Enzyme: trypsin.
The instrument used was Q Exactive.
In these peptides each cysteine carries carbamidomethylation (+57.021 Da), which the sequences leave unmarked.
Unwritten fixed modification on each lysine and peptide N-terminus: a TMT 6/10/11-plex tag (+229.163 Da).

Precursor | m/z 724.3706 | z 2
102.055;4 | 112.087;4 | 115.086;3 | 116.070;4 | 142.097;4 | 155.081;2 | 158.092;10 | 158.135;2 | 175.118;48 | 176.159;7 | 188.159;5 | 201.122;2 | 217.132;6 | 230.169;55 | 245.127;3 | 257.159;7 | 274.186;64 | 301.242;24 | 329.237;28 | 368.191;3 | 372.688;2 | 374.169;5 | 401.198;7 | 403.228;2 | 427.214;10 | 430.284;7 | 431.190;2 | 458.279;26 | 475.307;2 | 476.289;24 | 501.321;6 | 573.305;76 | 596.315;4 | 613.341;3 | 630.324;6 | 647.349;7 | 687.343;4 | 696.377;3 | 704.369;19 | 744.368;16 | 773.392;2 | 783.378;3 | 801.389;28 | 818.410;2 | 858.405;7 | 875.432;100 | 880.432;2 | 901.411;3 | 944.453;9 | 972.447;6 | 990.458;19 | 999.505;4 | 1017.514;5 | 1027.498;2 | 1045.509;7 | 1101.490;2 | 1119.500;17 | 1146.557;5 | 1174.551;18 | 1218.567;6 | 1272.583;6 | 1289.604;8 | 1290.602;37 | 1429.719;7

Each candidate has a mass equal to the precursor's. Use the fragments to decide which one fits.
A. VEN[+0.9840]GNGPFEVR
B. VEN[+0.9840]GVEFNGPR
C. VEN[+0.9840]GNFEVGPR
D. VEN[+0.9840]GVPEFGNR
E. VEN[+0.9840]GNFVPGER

Option A.

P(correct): 0.99
Ions assigned:
102.055	E immonium
112.087	R-NH3 immonium
155.081	internal-GP
158.092	y1-NH3
175.118	y1
217.132	internal-PF-CO
230.169	cleaved tag
245.127	internal-PF
257.159	y2-NH3
274.186	y2
301.242	a1
329.237	b1
374.169	internal-PFE
401.198	y7-NH3^2
403.228	y3
430.284	a2
431.190	internal-GPFE
458.279	b2
573.305	b3
630.324	b4
647.349	y5
687.343	y6-NH3
704.369	y6
744.368	b5
773.392	a6
783.378	b6-H2O
801.389	b6
818.410	y7
858.405	y8-NH3
875.432	y8
880.432	b7-H2O
972.447	y9-H2O
990.458	y9
1017.514	a8
1027.498	b8-H2O
1045.509	b8
1101.490	y10-H2O
1119.500	y10
1146.557	a9
1174.551	b9